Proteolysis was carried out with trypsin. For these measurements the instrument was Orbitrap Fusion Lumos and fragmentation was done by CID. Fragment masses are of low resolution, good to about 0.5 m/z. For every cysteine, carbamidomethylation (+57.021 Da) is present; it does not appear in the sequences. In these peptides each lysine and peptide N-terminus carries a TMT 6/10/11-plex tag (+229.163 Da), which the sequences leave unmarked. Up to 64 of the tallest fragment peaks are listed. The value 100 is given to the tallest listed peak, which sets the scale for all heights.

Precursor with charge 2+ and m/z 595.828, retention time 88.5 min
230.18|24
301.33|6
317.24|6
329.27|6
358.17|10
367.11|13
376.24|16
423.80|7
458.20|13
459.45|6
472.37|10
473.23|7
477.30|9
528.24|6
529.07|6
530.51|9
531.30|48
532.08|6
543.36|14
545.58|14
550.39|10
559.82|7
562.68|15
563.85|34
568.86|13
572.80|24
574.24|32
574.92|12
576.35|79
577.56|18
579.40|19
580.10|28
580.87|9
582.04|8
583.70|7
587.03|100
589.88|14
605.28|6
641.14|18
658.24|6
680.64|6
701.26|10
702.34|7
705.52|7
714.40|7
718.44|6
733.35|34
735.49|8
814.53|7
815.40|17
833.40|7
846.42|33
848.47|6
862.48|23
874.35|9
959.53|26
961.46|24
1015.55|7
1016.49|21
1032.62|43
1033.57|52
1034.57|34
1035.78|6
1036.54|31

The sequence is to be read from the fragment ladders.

The precursor at m/z 595.828 with charge 2+ has a neutral mass of 1189.641 Da.

y ions: C-terminus first, starting mass water plus a proton (19.018):
y ion 458.20: +439.18 = a gap that this step does not resolve
y ion 714.40: +256.20 = maybe Q + Q
y ion 874.35: +159.95 = C(+57.02)
Gap between the last y ion and the whole peptide (MH+): 316.30 = S with the terminal +229.16

For the b series, read from the N-terminus and start from a proton (1.007):
b1 317.24: +316.23 = S with the terminal +229.16
b2 477.30: +160.06 = C(+57.02)
b3 605.28: +127.98 = Q
b4 733.35: +128.07 = Q
b5 846.42: +113.07 = L/I
b6 959.53: +113.11 = L/I
b7 1016.49: +56.96 = G
Delta mass, final b ion to full peptide (MH+ minus water): 156.15 = R

Sequence matched: SCQQLIGR (theoretical mass 1189.644 Da). The steps do not tell L from I, so the letters chosen there are not shown by the ladders.

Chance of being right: 95%
Other candidates: SCQQLLGR | 5%
Fragment ions (top candidate):
mz,ion
317.24,b1
458.20,y4
477.30,b2
587.03,parent-H2O²⁺
605.28,b3
714.40,y6
733.35,b4
846.42,b5
874.35,y7
959.53,b6
1016.49,b7